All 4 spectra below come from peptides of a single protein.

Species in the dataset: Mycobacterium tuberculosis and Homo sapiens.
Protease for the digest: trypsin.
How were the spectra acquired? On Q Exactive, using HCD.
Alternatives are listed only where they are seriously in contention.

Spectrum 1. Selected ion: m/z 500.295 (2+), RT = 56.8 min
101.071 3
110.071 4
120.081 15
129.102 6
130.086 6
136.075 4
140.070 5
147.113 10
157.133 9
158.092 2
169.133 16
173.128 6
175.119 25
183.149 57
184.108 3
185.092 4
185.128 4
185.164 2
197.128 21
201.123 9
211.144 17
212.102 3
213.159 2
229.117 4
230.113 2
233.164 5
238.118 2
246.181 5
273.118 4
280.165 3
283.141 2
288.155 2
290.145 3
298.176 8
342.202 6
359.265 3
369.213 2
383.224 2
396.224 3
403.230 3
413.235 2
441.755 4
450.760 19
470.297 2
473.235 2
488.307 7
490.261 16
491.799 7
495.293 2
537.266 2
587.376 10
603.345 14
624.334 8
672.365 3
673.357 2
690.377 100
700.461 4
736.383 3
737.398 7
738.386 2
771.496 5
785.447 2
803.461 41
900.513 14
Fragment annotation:
ion	m/z
y1	175.12
y2	290.15
y3	403.23
y4	490.26
y5	603.35
y6	690.38
y7	803.46
y8	900.51
y8²⁺	450.76
b2	197.13
y1-NH3	158.09
y2-NH3	273.12
y4-NH3	473.24
y6-H2O	672.37
y6-NH3	673.36
y7-H2O	785.45
y8-H2O²⁺	441.76
a2	169.13
IS-CO internal	173.13
PI-CO internal	183.15
IS internal	201.12
PI internal	211.14
ID internal	229.12
PIS-H2O internal	280.17
SLS internal	288.16
PIS internal	298.18
Candidate sequences:
- VPISLSIDR | secure

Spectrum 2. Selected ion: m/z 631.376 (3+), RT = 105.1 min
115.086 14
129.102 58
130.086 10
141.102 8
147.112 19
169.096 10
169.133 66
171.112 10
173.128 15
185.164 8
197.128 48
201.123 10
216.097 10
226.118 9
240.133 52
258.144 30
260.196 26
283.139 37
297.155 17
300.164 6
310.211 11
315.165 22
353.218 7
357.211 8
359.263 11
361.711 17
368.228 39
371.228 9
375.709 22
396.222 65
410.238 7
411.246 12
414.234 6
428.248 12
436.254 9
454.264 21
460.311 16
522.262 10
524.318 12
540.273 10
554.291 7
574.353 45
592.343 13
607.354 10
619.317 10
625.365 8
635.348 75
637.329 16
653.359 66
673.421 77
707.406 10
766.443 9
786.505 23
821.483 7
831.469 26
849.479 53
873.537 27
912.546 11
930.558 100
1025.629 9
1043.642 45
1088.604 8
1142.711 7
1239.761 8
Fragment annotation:
ion	m/z
y1	147.11
y2	260.20
y3	359.26
y4	460.31
y5	574.35
y6	673.42
y7	786.51
y8	873.54
y9	930.56
y10	1043.64
y11	1142.71
y12	1239.76
b2	258.14
b6	540.27
b7	653.36
b8²⁺	375.71
b9	849.48
y1-H2O	129.10
y1-NH3	130.09
y9-H2O	912.55
y10-H2O	1025.63
b2-H2O	240.13
b3-H2O²⁺	169.10
b6-H2O	522.26
b7-H2O	635.35
b9-H2O	831.47
b12-H2O	1088.60
a7	625.37
a9	821.48
PV-CO internal	169.13
GI internal	171.11
SL-CO internal	173.13
PV internal	197.13
SL internal	201.12
NT internal	216.10
PAG internal	226.12
PAGG internal	283.14
VNT-H2O internal	297.16
IPV internal	310.21
VNT internal	315.17
VLGS internal	357.21
LGSL internal	371.23
PAGGI internal	396.22
SLVN internal	414.23
LVNT internal	428.25
PVLGS internal	454.26
Candidate sequences:
- EKPAGGIPVLGSLVNTVLK | secure

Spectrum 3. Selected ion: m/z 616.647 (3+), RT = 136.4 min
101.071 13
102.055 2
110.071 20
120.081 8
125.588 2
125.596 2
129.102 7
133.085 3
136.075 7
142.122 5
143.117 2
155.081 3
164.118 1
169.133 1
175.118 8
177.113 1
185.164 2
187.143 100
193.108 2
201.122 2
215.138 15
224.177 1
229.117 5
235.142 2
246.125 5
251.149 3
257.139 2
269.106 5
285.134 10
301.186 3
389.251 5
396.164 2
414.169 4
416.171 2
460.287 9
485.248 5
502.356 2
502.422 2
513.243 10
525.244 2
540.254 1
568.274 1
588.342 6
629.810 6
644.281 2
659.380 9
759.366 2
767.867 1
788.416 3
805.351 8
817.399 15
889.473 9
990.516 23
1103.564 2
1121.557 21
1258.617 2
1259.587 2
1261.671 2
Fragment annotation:
ion	m/z
y1	175.12
y3	389.25
y4	460.29
y5	588.34
y6	659.38
y7	788.42
y8	889.47
y9	990.52
y10	1121.56
y11	1258.62
y11²⁺	629.81
y13²⁺	767.87
y14²⁺	817.40
b2	215.14
a2	187.14
VE-CO internal	201.12
VE internal	229.12
FH-CO internal	257.14
HM internal	269.11
FH internal	285.13
FHM internal	416.17
VEFH internal	513.24
Q immonium	101.07
E immonium	102.06
H immonium	110.07
F immonium	120.08
Candidate sequences:
- TIVEFHMTTEAQATIR | secure

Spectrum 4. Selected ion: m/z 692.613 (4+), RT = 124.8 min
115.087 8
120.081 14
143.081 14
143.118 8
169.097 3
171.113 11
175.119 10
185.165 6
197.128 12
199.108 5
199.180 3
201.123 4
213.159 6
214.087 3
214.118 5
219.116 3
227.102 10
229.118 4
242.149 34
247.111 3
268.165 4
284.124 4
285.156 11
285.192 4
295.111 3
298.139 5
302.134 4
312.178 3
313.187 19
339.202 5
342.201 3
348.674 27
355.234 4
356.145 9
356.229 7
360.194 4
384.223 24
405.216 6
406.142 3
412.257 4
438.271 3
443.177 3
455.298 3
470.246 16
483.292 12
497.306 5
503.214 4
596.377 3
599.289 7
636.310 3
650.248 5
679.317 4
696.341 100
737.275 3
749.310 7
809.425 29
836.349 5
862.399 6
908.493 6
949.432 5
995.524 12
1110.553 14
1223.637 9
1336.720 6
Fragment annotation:
ion	m/z
y1	175.12
y2	312.18
y4	470.25
y5	599.29
y6	696.34
y6²⁺	348.67
y7	809.43
y7²⁺	405.22
y8	908.49
y9	995.52
y10	1110.55
y11	1223.64
y12	1336.72
b2	143.08
b3	242.15
b4	313.19
b5	384.22
b6	483.29
b7	596.38
y6-NH3	679.32
a2	115.09
a4	285.19
a5	356.23
a6	455.30
AV-CO internal	143.12
AV internal	171.11
VL-CO internal	185.17
PE-CO internal	199.11
LS internal	201.12
VL internal	213.16
M(ox)V-CO internal	219.12
PE internal	227.10
LD internal	229.12
M(ox)V internal	247.11
DSV-H2O internal	284.12
FM(ox) internal	295.11
DSV internal	302.13
LLD internal	342.20
AAVL internal	355.23
PEE internal	356.15
M(ox)VL internal	360.19
SPEE internal	443.18
PEEF internal	503.21
PEEFM(ox) internal	650.25
F immonium	120.08
Candidate sequences:
- AAVAAVLSPEEFM(ox)VLLDSVLPESAHR | secure

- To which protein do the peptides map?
  BPI fold-containing family B member 1 (BPIFB1, Q8TDL5, Homo sapiens).

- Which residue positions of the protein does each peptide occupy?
  EKPAGGIPVLGSLVNTVLK (64-82), TIVEFHMTTEAQATIR (127-142), VPISLSIDR (221-229), AAVAAVLSPEEFMVLLDSVLPESAHR (291-316).

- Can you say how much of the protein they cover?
  Sequence coverage is 14% (70 of 484 residues).